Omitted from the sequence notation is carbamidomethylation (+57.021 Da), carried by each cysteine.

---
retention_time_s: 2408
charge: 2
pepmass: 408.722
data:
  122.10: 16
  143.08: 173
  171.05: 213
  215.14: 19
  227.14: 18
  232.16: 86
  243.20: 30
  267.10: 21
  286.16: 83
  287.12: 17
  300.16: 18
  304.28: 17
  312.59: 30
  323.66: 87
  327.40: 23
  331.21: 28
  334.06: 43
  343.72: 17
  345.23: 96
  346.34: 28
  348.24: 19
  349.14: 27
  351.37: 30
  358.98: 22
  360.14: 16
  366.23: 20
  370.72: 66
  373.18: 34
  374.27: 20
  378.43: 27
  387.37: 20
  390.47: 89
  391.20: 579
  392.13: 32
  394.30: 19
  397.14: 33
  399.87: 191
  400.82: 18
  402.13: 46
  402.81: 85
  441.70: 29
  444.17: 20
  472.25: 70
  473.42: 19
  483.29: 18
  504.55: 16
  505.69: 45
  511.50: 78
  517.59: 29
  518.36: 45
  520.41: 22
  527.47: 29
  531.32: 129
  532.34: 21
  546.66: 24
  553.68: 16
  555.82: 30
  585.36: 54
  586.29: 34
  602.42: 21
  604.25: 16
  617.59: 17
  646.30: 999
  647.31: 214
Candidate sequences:
1. AVDWIGR, 0.98
Modified residues: none
Monoisotopic mass: 815.4290 Da
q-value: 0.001
Protein's organism: Homo sapiens
Peptide ends: one end was not made by the enzyme
Residues the ladder does not order: G6-R7
Matched peaks:
232.16 y2
345.23 y3
531.32 y4
646.30 y5
323.66 y5^2+
373.18 y6^2+
171.05 b2
286.16 b3
472.25 b4
585.36 b5
143.08 a2
399.87 p-18^2+
473.42 b4 iso1
532.34 y4 iso1
647.31 y5 iso1

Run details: Taxon: Homo sapiens. Recorded for this sample: method: Orbitrap Fusion Lumos, trypsin digest, CID. The digesting enzyme was trypsin. Peptide fragmentation: CID. Fragments were measured at unit resolution, so match them within 0.5 m/z.